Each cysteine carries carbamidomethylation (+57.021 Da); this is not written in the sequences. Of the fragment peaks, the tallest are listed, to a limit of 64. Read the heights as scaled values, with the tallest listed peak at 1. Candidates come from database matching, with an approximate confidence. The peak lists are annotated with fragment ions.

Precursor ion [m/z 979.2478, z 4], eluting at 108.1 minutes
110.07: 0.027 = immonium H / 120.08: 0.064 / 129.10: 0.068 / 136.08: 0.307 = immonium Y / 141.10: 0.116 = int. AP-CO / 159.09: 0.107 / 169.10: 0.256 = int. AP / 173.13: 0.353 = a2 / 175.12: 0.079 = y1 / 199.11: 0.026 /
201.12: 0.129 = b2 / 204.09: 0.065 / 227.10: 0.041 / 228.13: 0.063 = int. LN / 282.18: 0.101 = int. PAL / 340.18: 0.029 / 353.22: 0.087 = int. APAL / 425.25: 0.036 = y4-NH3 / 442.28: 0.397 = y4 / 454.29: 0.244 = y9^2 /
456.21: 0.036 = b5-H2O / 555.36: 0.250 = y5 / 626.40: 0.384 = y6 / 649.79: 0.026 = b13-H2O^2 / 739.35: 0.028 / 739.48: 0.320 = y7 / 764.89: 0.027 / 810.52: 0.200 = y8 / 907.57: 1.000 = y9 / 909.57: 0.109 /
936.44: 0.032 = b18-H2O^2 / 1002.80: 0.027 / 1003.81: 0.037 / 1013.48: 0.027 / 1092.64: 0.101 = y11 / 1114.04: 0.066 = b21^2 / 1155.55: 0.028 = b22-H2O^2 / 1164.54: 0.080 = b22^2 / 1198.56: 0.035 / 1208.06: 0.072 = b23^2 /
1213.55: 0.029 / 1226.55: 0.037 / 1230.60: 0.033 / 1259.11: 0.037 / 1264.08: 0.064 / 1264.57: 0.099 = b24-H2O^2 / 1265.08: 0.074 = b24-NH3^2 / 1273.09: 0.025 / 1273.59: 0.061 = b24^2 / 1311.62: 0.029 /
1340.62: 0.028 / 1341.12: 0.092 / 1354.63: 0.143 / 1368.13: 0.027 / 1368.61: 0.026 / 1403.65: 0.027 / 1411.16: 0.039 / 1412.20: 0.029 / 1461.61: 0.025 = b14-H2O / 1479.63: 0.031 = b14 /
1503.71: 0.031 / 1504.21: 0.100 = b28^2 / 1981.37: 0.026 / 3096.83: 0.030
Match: TVGSEVQ(+0.98)DSHSTSYPSLLSHLTSMYLNAPALALPVAR [0.90]
Mods: deamidation on Q7
Formula: C172H273N45O57S
Share of listed intensity explained: 78%
Cleavages seen: 14 of 36
Protein match: Alpha-mannosidase 2x (MAN2A2, P49641)
Protein positions: 994-1030
Organism: Homo sapiens
Neutral mass: 3912.962 Da
Order not fixed by the main ion series: T1-V2, G3-Y14, P15-L21, Y25-L26, N27-A28, P34-A36

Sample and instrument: Species: Homo sapiens. Sample details: material: cerebrospinal fluid; method: label-free nanoLC-MS/MS, Q Exactive DDA Top12. The peptide ions were fragmented by HCD.